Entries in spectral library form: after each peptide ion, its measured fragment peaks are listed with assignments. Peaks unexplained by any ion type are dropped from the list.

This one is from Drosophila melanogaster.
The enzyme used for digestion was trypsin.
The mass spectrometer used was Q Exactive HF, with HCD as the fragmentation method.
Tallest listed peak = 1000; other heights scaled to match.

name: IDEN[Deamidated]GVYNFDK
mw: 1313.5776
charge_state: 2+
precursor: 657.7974
msms:
  102.06: 123  # imm(E)
  120.08: 130  # imm(F)
  129.10: 168  # y1-H2O
  130.09: 145  # y1-NH3
  136.08: 308  # imm(Y)
  147.11: 217  # y1
  201.12: 720  # a2
  217.08: 135  # internal DE-CO
  227.07: 62  # internal DE-H2O
  229.12: 1000  # b2
  245.08: 186  # internal DE
  262.14: 174  # y2
  278.11: 151  # internal YN
  358.16: 70  # b3
  409.21: 282  # y3
  506.22: 139  # y4-NH3
  523.25: 614  # y4
  669.29: 114  # y5-NH3
  686.32: 942  # y5
  825.38: 106  # y7-NH3
  842.41: 504  # y7
  939.43: 116  # y8-H2O
  940.41: 148  # y8-NH3
  957.43: 912  # y8
  1086.48: 513  # y9
  1183.48: 112  # y10-H2O
  1201.50: 683  # y10
Est. probability: 0.99

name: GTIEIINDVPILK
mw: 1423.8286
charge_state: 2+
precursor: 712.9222
msms:
  243.13: 285  # internal IE
  254.15: 352  # b3-H2O
  383.19: 154  # b4-H2O
  401.21: 408  # b4
  470.33: 1000  # y4
  514.28: 148  # b5
  569.40: 153  # y5
  798.47: 459  # y7
  911.57: 542  # y8
  1024.64: 420  # y9
  1153.67: 190  # y10
Est. probability: 0.99

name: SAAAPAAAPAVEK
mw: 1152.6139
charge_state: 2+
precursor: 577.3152
msms:
  131.08: 116  # a2
  141.10: 61  # internal AP-CO
  147.11: 42  # y1
  159.08: 359  # b2
  169.10: 107  # internal AP
  230.11: 1000  # b3
  240.14: 70  # internal AAP
  273.16: 69  # a4
  283.14: 47  # b4-H2O
  301.15: 160  # b4
  311.17: 99  # internal AAAP
  380.20: 38  # b5-H2O
  397.21: 67  # internal PAVE
  427.24: 325  # y9^2
  479.26: 59  # internal PAAAPA
  543.31: 391  # y5
  614.35: 158  # y6
  685.39: 231  # y7
  756.42: 248  # y8
  853.48: 996  # y9
  924.51: 51  # y10
Est. probability: 0.99

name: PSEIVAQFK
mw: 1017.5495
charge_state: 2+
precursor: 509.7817
msms:
  157.10: 324  # a2
  296.12: 329  # b3-H2O
  314.14: 369  # b3
  405.22: 270  # y3-NH3
  493.28: 412  # y4
  592.35: 764  # y5
  705.43: 548  # y6
  921.51: 1000  # y8
Est. probability: 0.99